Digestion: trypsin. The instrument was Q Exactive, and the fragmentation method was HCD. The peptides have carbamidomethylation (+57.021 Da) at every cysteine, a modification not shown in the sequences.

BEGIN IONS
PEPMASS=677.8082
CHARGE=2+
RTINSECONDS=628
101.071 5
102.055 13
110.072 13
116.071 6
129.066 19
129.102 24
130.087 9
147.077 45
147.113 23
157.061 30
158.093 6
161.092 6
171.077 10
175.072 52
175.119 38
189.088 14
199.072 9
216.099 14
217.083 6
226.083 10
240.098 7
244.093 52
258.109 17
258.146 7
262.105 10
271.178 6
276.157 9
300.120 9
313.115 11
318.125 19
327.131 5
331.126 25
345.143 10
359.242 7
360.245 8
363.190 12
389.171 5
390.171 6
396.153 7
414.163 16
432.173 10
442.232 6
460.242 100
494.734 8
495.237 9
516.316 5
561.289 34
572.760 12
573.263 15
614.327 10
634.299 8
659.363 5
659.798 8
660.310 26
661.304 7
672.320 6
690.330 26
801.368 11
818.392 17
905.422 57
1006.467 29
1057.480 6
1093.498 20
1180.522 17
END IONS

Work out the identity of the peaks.
  147.113 y(1)
  276.157 y(2)
  363.190 y(3)
  460.242 y(4)
  561.289 y(5)
  690.330 y(6)
  818.392 y(7)
  905.422 y(8)
  1006.467 y(9)
  1093.498 y(10)
  1180.522 y(11)
  175.072 b(2)
  262.105 b(3)
  129.102 y(1)-H2O
  130.087 y(1)-NH3
  258.146 y(2)-H2O
  442.232 y(4)-H2O
  672.320 y(6)-H2O
  801.368 y(7)-NH3
  494.734 y(9)-H2O 2+
  157.061 b(2)-H2O
  244.093 b(3)-H2O
  331.126 b(4)-H2O
  432.173 b(5)-H2O
  147.077 a(2)
  161.092 int(ST-CO)
  171.077 int(ST-H2O)
  189.088 int(ST)
  199.072 int(SE-H2O)
  216.099 int(SQ)
  217.083 int(SE)
  240.098 int(QE-H2O)
  258.109 int(QE)
  327.131 int(SQE-H2O)
  345.143 int(SQE)
  101.071 imm(Q)
  102.055 imm(E)
  495.237 y(9)-H2O 2+ M+1

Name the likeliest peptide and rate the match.
SSSSTSQETPSEK 0.99

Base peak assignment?
The peak at m/z 460.242 belongs to y(4), i.e. the last 4 residues (PSEK), charge 1+.

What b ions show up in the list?
b2 and b3.

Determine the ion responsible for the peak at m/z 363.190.
Identity of m/z 363.190: y(3) - the last 3 residues (SEK), charge 1+.

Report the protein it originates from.
Protein FAM210A (Fam210a, Q8BGY7), residues 97 to 109.